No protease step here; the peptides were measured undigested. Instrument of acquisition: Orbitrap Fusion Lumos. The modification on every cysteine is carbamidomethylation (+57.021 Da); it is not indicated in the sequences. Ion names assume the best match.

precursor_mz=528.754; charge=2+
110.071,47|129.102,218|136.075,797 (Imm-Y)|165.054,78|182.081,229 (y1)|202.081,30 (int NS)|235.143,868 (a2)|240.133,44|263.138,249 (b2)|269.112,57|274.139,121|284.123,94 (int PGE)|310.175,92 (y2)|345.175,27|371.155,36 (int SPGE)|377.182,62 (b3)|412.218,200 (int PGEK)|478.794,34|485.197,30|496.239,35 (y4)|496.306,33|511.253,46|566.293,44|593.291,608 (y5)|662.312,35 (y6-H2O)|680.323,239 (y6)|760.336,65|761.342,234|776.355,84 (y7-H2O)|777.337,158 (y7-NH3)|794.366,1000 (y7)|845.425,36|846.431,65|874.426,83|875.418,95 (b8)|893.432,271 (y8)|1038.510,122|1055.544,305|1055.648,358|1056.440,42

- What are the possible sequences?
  {"YVNSPGEKY": "99%"}

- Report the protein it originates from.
  Prickle planar cell polarity protein 3 (PRICKLE3, O43900, Homo sapiens), residues 119 to 127.